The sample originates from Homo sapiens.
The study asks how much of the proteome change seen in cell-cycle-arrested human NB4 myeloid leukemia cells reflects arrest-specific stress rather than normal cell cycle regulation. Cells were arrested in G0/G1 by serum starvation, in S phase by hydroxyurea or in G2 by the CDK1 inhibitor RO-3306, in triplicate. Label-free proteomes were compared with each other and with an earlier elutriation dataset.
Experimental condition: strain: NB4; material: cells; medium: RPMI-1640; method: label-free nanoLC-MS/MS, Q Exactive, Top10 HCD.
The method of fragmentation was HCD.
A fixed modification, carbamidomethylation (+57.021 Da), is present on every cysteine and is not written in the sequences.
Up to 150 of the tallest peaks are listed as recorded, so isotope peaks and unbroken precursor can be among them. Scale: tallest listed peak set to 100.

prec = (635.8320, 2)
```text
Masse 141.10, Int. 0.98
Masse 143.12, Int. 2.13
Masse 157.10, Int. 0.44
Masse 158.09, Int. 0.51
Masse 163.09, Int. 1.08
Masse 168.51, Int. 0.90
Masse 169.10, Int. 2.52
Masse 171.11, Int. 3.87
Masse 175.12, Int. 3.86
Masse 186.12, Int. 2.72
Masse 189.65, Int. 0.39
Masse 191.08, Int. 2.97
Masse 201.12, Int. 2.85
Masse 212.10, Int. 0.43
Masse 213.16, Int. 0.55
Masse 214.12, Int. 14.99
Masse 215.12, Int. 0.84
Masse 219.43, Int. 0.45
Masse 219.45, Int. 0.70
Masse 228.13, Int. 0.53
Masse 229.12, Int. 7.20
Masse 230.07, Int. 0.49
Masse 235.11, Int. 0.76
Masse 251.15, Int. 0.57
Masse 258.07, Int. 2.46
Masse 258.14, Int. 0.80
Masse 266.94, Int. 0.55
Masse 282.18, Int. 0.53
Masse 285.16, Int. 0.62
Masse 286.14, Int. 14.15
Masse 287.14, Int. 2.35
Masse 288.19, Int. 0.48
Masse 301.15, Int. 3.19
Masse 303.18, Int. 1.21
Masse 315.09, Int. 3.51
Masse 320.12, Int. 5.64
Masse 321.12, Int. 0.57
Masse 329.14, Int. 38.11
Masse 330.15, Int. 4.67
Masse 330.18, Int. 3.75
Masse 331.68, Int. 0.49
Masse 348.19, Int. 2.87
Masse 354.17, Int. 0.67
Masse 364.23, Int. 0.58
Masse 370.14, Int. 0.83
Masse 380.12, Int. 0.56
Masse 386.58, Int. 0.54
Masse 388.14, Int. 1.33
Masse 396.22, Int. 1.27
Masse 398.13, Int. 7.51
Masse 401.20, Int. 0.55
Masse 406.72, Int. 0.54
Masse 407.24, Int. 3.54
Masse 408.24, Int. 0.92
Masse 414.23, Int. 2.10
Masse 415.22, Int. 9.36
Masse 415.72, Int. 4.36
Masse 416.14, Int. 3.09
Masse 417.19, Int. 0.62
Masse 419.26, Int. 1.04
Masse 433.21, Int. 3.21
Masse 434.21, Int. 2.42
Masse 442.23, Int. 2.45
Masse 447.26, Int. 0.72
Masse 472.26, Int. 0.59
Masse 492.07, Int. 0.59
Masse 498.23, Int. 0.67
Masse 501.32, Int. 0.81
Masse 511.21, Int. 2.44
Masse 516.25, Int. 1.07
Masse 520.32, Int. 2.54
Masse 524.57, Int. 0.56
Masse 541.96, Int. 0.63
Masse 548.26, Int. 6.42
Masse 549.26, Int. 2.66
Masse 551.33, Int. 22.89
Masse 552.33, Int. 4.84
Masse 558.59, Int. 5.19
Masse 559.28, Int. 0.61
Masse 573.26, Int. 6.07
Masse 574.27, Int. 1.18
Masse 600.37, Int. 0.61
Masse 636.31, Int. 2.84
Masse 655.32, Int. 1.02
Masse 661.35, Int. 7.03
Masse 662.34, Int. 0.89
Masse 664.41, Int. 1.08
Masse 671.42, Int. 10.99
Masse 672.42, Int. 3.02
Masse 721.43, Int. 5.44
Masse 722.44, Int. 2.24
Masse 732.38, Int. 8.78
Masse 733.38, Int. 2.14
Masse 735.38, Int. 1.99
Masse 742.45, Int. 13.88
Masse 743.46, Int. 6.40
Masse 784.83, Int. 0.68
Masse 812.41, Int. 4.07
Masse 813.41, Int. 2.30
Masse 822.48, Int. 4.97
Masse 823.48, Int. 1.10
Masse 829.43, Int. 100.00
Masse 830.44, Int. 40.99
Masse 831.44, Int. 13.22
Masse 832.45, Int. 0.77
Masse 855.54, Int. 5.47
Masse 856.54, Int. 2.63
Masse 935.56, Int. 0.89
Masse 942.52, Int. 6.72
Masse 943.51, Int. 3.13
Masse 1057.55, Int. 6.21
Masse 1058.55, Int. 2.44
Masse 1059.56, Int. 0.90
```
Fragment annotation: 175.12: y1 +R; 303.18: y2 +Q; 548.26: y4 +NM; 661.35: y5 +L; 732.38: y6 +A; 829.43: y7 +P; 415.22: y7(2+); 942.52: y8 +L; 1057.55: y9 +D; 214.12: b2 +(carb)-GL; 329.14: b3 +D; 442.23: b4 +L; 158.09: y1-NH3; 417.19: y3-NH3; 812.41: y7-NH3; 186.12: a2; 301.15: a3; 414.23: a4; 141.10: int. PA-CO; 169.10: int. PA; 201.12: int. LD-CO; 228.13: int. LN; 229.12: int. LD; 282.18: int. LPA; 396.22: int. PALN; 655.32: int. PALNMQ; 215.12: b2 13C; 330.15: b3 13C; 415.72: y7(2+) 13C; 549.26: y4 13C; 662.34: y5 13C; 733.38: y6 13C; 830.44: y7 13C; 831.44: y7 13C2; 832.45: y7 13C3; 1058.55: y9 13C; 1059.56: y9 13C2
Candidates:
#1 (carb)-GLDLPALNMQR [99%]
Modified residues: carbamylation on the N-terminus
Mass error: -0.4 ppm
Share of listed intensity explained: 60%
Source protein: Myeloperoxidase (MPO, P05164)
Position in protein: 580-590
Species: Homo sapiens
Order taken from the database: G1-L2, N8-M9